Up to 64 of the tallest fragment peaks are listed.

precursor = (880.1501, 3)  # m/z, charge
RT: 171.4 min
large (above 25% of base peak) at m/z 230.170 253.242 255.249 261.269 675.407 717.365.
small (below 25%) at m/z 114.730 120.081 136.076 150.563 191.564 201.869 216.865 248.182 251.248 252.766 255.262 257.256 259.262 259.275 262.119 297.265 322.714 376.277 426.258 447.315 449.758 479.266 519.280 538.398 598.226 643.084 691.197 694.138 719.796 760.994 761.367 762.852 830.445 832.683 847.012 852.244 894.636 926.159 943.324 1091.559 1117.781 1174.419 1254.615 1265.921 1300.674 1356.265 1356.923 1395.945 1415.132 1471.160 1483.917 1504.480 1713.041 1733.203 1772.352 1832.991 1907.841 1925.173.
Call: EK[+229.1629]DDIFNYAVGGALAGLPMAK[+229.1629]
Confidence in the match: 90%
Molecular formula: C114[13C]8H194N26[15N]2O34S
Precursor mass error: +1.6 ppm
Explained intensity: 32%
Bond coverage: 7 of 20
Protein's organism: Mytilus galloprovincialis
Precursor neutral mass: 2637.428 Da
Fragment assignments: 376.277 = y1 | 447.315 = y2 | 675.407 = y4 | 717.365 = b4 | 830.445 = b5 | 1091.559 = b7 | 1254.615 = b8 | 761.367 = b12-NH3^2 | 120.081 = imm. F | 136.076 = imm. Y | 230.170 = tag ion

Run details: The sample was obtained from Mytilus galloprovincialis. Conditions of this sample: material: oocytes; multiplexed conditions: seawater control, DMSO 1.5 M, ethylene glycol 1.5 M, each cryoprotectant with flash freezing or monitored slow freezing; fraction: 6. The protease here was trypsin. Which instrument? LTQ Orbitrap Elite.